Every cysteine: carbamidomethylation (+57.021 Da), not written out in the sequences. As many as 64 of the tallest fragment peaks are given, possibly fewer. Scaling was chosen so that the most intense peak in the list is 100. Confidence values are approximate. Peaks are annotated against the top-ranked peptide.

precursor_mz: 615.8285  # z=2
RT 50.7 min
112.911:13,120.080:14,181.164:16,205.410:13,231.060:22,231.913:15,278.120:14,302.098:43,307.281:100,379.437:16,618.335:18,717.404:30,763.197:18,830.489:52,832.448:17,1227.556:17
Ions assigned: 618.335: y5; 717.404: y6 +V; 830.489: y7 +I; 231.060: b2 +DD; 302.098: b3 +A
Ranking:
  DDAVIVVTGWR, 0.99
Mods: none | Formula: C55H87N15O17 | Calculated monoisotopic mass: 1229.6404 Da | Share of listed intensity explained: 40% | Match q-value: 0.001 | Measured neutral mass: 1229.642 Da

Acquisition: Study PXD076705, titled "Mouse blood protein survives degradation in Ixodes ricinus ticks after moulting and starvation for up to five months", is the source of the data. Sample source (organism): Ixodes ricinus. Experimental condition: material: whole tick protein extract (pooled ticks). Proteolytic enzyme: trypsin. Measured on Q Exactive HF (HCD).